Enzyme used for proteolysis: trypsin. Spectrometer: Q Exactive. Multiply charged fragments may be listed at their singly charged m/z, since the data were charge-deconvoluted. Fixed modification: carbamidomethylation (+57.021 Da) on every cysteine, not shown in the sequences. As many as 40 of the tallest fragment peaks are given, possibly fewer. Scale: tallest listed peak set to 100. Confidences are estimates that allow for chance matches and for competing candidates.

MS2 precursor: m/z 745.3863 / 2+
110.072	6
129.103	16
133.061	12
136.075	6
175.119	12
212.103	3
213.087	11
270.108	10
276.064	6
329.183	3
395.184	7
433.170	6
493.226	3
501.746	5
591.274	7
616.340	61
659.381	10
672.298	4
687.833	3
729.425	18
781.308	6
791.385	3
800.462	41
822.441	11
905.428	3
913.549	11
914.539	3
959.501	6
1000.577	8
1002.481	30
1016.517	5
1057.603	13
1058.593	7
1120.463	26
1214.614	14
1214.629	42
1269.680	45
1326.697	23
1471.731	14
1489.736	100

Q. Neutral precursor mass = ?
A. 1488.758 Da; that is (m/z − 1.00728) times 2.

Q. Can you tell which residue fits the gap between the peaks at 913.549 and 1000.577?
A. The gap equals 87.028 and corresponds to serine (S), which has a residue mass of 87.032.

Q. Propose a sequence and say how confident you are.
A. YGPDGSIAIPSKER
Confidence in the match: 99%
Close rivals: none

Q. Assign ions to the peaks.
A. imm(Y) = 136.075; y1+ = 175.119; internal-PD = 213.087; internal-GPD = 270.108; internal-GSIA = 329.183; b4+ = 433.170; y5+ = 616.340; b7-H2O+ = 672.298; y6+ = 729.425; y7+ = 800.462; y8+ = 913.549; y9+ = 1000.577; y10+ = 1057.603; y12+ = 1269.680; y13+ = 1326.697

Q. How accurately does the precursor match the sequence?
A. The calculated value is m/z 745.3859, and the resulting error is +0.5 ppm.

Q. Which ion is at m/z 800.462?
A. Assignment for m/z 800.462: y7+, i.e. the last 7 residues (AIPSKER), charge 1+.

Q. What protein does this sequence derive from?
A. Succinyl-CoA:3-ketoacid-coenzyme A transferase (NEMVEDRAFT_v1g180278, A7RNT1), residues 174 to 187.

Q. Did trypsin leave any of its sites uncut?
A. The number of missed sites is 1: after K12.